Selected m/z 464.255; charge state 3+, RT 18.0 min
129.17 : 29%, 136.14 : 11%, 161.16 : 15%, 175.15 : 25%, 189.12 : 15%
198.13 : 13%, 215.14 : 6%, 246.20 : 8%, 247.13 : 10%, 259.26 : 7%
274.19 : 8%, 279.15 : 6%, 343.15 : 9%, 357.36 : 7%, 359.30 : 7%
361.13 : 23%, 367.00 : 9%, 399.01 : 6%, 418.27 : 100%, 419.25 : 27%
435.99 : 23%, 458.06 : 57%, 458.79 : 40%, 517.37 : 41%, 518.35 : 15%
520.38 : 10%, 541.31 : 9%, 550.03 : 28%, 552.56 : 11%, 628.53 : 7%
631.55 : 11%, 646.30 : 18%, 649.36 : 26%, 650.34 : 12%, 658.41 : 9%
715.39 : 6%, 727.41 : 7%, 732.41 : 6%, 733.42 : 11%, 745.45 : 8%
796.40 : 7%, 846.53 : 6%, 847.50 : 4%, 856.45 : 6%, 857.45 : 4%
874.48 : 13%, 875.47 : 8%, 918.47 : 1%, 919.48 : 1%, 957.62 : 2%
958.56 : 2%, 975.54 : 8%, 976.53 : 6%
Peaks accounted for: 175.15 [y1+ +R], 274.19 [y2+ +V], 361.13 [y3+ +S], 418.27 [y4+ +G], 517.37 [y5+ +V], 259.26 [y5++], 646.30 [y6+ +E], 733.42 [y7+ +S], 846.53 [y8+ +L], 975.54 [y9+ +E], 552.56 [y10++ +K], 189.12 [b2+ +TS], 658.41 [b6+], 745.45 [b7+ +S], 874.48 [b8+ +E], 343.15 [y3-H2O+], 715.39 [y7-H2O+], 727.41 [b7-H2O+], 856.45 [b8-H2O+], 161.16 [a2+], 458.06 [precursor-H2O+++], 419.25 [y4+ isotope], 518.35 [y5+ isotope], 847.50 [y8+ isotope], 875.47 [b8+ isotope], 976.53 [y9+ isotope]
Peptide call: TSVKELSEVGSVR
Confidence: 0.99
Could also be: n/a
Monoisotopic mass: 1389.7464 Da; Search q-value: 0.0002; Organism: Mus musculus; Order not fixed by the main ion series: T1-S2

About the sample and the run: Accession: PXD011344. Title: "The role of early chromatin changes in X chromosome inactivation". The origin of the sample is Mus musculus. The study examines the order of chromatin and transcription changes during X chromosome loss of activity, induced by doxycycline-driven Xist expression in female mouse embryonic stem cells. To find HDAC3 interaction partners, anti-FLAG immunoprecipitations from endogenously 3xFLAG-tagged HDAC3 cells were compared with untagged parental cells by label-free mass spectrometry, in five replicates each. Conditions of this sample: strain: TX1072 female embryonic stem cell line or derived clone; material: embryonic stem cell nuclear extract; extract: anti-FLAG immunoprecipitation, on-bead digest. The proteins underwent trypsin digestion. Peptides were fragmented with HCD and the spectra were recorded on Orbitrap Fusion. MS2 resolution: low (0.5 m/z tolerance).